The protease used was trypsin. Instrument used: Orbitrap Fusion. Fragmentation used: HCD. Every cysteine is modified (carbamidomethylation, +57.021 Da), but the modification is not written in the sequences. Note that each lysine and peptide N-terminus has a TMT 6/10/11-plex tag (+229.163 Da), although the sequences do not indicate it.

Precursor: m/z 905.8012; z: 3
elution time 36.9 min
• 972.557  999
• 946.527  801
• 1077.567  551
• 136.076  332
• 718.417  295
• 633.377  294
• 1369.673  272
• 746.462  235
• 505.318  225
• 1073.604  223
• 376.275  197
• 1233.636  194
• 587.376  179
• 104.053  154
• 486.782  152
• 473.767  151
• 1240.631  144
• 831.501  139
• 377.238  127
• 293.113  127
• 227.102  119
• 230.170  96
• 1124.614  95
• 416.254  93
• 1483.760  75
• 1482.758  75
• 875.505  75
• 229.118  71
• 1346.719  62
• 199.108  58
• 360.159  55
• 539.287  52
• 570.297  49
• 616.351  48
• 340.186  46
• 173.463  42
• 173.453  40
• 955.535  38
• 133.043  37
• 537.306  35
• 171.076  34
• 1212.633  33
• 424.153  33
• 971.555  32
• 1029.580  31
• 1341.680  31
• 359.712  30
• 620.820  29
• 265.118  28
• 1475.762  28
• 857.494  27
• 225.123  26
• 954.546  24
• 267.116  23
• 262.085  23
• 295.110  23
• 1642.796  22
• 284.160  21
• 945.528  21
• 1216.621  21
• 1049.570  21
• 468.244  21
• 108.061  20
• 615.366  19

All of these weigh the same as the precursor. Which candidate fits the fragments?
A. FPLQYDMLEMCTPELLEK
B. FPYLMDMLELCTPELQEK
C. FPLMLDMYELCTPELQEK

The answer is C. The number of matched b and y ions is 4 for A, 17 for B and 22 for C.

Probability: 0.99
Peak annotations: 104.053 Imm-M, 133.043 Imm-C(cam), 136.076 Imm-Y, 199.108 int TP, 227.102 int PE, 229.118 int LD, 230.170 cleaved tag, 262.085 int CT, 265.118 int YE-CO, 267.116 int MY-CO, 293.113 int YE, 295.110 int MY, 340.186 int PEL, 360.159 int MLD, 376.275 y(1), 377.238 b(1), 424.153 int MYE, 468.244 int PELQ, 486.782 y(6)^2, 505.318 y(2), 537.306 y(7)^2, 570.297 int PLMLD, 587.376 b(3), 615.366 y(3)-H2O, 616.351 y(3)-NH3, 633.377 y(3), 718.417 b(4), 746.462 y(4), 831.501 b(5), 857.494 y(5)-H2O, 875.505 y(5), 946.527 b(6), 954.546 y(6)-H2O, 955.535 y(6)-NH3, 972.557 y(6), 1049.570 a(7), 1073.604 y(7), 1077.567 b(7), 1212.633 a(8), 1233.636 y(8), 1240.631 b(8), 1341.680 a(9), 1346.719 y(9), 1369.673 b(9), 1475.762 y(10), 1482.758 b(10), 1483.760 b(10) 13C, 1642.796 b(11)